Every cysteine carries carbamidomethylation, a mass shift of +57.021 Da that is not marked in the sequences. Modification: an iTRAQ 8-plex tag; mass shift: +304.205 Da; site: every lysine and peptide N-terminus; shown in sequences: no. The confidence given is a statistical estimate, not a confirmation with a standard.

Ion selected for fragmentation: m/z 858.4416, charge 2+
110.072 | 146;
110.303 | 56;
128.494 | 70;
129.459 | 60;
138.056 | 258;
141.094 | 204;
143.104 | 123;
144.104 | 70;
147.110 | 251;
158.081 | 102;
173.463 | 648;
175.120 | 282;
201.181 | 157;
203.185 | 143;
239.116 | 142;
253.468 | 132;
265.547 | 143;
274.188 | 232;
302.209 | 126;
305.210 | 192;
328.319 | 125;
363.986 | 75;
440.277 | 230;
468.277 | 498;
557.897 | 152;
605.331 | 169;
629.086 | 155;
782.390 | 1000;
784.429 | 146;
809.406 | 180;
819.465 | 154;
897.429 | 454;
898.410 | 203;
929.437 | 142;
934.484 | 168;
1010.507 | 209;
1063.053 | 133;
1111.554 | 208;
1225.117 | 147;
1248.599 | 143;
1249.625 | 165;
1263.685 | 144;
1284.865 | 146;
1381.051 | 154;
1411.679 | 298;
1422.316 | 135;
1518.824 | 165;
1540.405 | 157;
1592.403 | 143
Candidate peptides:
1. YHTIN(+0.98)GHNAEVR - 99%
Mods: deamidation on N5
Molecular formula: C67[13C]7H114N23[15N]O23
Theoretical neutral mass: 1714.8694 Da
Precursor error: -0.4 ppm
Share of listed intensity explained: 42%
Fragment annotation: 110.072 is Imm-H | 175.120 is y1 | 274.188 is y2 | 305.210 is cleaved tag | 440.277 is a1 | 468.277 is b1 | 605.331 is b2 | 782.390 is y7 | 819.465 is b4 | 897.429 is y8 | 934.484 is b5 | 1010.507 is y9 | 1111.554 is y10 | 1248.599 is y11

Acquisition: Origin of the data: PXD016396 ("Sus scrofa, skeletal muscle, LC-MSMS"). The sample was prepared from Sus scrofa domesticus. Recorded for this sample: run type: fraction series; strain: Duroc x Landrace x Large White crossbred; material: longissimus dorsi skeletal muscle; multiplexed diets: control (1.31% lysine), lysine deficiency (0.83% lysine), lysine rescue, pooled reference; fraction: 8. The proteins underwent trypsin digestion. MS2 spectra: HCD, acquired on Orbitrap Fusion.